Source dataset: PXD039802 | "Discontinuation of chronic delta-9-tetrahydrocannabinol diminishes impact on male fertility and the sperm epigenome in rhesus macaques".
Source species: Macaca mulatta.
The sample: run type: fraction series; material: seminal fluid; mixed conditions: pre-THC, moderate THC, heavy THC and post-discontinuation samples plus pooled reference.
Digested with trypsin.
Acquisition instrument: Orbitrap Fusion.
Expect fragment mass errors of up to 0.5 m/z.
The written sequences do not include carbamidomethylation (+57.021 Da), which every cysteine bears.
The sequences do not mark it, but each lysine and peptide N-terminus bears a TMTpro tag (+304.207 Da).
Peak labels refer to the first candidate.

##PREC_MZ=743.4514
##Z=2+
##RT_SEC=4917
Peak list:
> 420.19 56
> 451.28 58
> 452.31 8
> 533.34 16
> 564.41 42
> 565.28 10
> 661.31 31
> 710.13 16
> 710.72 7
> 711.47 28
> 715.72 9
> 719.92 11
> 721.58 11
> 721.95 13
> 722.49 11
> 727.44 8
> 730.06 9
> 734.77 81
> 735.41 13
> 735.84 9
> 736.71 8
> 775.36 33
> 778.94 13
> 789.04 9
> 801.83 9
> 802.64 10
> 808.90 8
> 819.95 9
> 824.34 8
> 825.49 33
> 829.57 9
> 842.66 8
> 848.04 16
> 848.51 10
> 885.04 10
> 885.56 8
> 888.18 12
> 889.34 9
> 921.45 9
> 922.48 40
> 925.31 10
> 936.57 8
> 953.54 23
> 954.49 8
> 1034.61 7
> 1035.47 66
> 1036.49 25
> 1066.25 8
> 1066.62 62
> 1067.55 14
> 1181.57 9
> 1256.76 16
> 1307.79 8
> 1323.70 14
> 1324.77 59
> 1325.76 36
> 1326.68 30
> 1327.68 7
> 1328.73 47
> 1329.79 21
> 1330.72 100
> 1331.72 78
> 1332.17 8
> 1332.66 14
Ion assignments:
451.28,y1
564.41,y2
711.47,y3
825.49,y4
953.54,y5
1066.62,y6
420.19,b1
533.34,b2
661.31,b3
775.36,b4
922.48,b5
1035.47,b6
734.77,parent-H2O^2
452.31,y1 13C
565.28,y2 13C
954.49,y5 13C
1036.49,b6 13C
1067.55,y6 13C
Sequence: DLQNFLK (0.50) / DIQNFLK (0.50)
Measured neutral mass: 1484.888 Da